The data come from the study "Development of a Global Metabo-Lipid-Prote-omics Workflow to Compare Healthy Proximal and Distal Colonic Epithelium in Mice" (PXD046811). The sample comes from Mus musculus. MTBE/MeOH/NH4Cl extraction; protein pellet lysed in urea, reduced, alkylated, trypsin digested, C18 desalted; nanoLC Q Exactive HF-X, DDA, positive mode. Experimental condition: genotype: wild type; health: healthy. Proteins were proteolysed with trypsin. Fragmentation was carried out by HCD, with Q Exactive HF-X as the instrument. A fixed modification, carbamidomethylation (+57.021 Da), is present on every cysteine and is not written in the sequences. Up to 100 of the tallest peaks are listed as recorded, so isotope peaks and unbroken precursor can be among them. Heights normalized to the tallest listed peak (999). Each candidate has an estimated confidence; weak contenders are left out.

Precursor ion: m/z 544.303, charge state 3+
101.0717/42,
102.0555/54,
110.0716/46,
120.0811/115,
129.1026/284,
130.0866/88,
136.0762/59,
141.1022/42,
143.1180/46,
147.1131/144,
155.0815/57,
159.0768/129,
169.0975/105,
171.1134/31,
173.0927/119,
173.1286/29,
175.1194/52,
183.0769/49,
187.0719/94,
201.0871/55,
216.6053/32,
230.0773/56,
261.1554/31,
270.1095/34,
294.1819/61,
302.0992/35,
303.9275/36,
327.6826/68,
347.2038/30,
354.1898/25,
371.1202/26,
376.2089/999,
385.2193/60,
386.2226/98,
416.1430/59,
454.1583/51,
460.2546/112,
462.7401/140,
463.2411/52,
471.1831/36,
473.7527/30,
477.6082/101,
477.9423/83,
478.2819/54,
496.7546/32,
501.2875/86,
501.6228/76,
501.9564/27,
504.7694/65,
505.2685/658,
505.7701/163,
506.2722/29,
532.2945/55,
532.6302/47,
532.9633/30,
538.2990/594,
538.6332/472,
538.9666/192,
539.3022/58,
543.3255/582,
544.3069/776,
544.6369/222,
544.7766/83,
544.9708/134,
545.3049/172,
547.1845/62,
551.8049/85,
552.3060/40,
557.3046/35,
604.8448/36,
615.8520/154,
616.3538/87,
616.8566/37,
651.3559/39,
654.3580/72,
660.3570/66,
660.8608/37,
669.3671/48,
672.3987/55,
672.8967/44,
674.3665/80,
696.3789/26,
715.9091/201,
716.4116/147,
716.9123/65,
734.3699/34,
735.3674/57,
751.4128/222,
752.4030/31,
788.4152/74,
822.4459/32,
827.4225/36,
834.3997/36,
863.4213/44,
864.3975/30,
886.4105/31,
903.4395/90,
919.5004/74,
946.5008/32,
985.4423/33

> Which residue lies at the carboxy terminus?
It is lysine (K).

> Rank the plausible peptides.
EASLKRPPTAGTQFK
Probability correct: 0.99

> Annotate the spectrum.
101.0717 immonium Q | 102.0555 a1 | 120.0811 immonium F | 129.1026 y1-H2O | 130.0866 y1-NH3 | 147.1131 y1 | 173.0927 a2 | 183.0769 b2-H2O | 201.0871 b2 | 270.1095 b3-H2O | 294.1819 y2 | 473.7527 y9^2 | 477.6082 y13^3 | 477.9423 y13^3+i | 501.2875 y14^3 | 501.6228 y14^3+i | 501.9564 y14^3+2i | 505.2685 y4-H2O | 506.2722 y4-H2O+i | 538.2990 p-H2O^3 | 538.6332 p-H2O^3+i | 538.9666 p-H2O^3+2i | 539.3022 p-H2O^3+3i | 544.3069 p^3 | 544.6369 p^3+i | 544.9708 p^3+2i | 545.3049 p^3+3i | 551.8049 y10^2 | 552.3060 y10^2+i | 615.8520 y11^2 | 616.3538 y11^2+i | 616.8566 y11^2+2i | 651.3559 y6 | 660.3570 b13-H2O^2 | 660.8608 b13-H2O^2+i | 669.3671 b13^2 | 672.3987 y12^2 | 672.8967 y12^2+i | 715.9091 y13^2 | 716.4116 y13^2+i | 716.9123 y13^2+2i | 735.3674 y7-NH3 | 752.4030 y7 | 946.5008 y9